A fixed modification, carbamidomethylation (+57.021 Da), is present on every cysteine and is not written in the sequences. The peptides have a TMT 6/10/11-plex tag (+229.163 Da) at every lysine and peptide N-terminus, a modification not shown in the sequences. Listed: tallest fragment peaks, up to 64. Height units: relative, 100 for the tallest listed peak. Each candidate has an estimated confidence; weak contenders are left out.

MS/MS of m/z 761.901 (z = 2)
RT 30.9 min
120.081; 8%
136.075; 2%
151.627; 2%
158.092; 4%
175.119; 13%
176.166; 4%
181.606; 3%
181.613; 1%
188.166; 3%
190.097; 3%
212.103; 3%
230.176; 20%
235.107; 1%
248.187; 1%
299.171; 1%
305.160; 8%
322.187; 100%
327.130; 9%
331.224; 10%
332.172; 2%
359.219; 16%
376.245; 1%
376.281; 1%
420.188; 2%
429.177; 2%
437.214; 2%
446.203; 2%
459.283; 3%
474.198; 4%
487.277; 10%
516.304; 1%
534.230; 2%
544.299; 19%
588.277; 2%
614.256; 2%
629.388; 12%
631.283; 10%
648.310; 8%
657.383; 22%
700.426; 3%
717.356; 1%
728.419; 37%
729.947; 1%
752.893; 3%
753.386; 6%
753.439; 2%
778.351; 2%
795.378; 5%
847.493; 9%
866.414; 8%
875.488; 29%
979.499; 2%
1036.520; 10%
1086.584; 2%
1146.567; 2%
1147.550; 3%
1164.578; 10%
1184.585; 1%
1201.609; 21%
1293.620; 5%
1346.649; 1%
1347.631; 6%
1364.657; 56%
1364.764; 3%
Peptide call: EQGIAFPNDFR
Confidence in the match: very strong, 99%
Modifications: only the fixed ones; Chemical formula: C66[13C]4H104N17[15N]O20; Monoisotopic mass: 1521.7779 Da; Intensity explained: 63%; Protein match: Lysine--tRNA ligase (lysS, Q8XD57); Position in protein: 31-41; Protein's organism: Escherichia coli; Measured neutral mass: 1521.787 Da
Peak annotations: 175.119 y1 +R, 322.187 y2 +F, 437.214 y3 +D, 648.310 y5 +PN, 795.378 y6 +F, 866.414 y7 +A, 979.499 y8 +I, 1036.520 y9 +G, 1164.578 y10 +Q, 657.383 b4, 728.419 b5 +A, 875.488 b6 +F, 1086.584 b8 +PN, 1201.609 b9 +D, 158.092 y1-NH3, 305.160 y2-NH3, 420.188 y3-NH3, 534.230 y4-NH3, 631.283 y5-NH3, 778.351 y6-NH3, 1146.567 y10-H2O, 1147.550 y10-NH3, 1184.585 b9-NH3, 847.493 a6, 752.893 prec-H2O²⁺, 753.386 prec-NH3²⁺, 212.103 internal PN, 299.171 internal QGI, 327.130 internal PND, 474.198 internal FPND, 120.081 F immonium

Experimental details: The sample is from Escherichia coli. The digest was prepared with trypsin. Fragmentation: HCD; instrument: Orbitrap Fusion.